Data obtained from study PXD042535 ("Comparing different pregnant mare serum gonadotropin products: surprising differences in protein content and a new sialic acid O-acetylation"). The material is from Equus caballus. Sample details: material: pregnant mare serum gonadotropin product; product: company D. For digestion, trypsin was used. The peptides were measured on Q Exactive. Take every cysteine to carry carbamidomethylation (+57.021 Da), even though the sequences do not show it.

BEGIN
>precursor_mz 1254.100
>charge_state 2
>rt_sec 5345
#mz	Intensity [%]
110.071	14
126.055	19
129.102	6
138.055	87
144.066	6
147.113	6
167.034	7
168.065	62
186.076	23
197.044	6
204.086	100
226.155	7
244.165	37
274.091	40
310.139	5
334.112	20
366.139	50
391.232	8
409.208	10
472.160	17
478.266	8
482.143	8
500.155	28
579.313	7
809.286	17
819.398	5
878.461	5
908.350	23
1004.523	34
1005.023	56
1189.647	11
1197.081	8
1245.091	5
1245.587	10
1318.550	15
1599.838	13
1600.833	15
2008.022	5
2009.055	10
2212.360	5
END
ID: DCSHPPDVPNAQPTLGELTSFPK (probable, 90%)
Calculated monoisotopic mass: 2506.1798 Da; Backbone bonds with an ion: 10 of 22; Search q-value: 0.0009; Observed mass: 2506.185 Da
Explained peaks: 110.071: imm H, 129.102: y1-H2O, 147.113: y1, 226.155: y2-H2O, 244.165: y2, 310.139: internal PPD, 391.232: y3, 409.208: internal PPDV, 472.160: a4, 478.266: y4, 482.143: b4-H2O, 500.155: b4, 579.313: y5, 809.286: b7, 878.461: y8, 908.350: b8, 1004.523: y19^2, 1005.023: y19^2 isotope, 1189.647: y11, 1245.091: p-H2O^2, 1245.587: p-NH3^2, 1318.550: b12, 1599.838: y15, 1600.833: y15 isotope, 2008.022: y19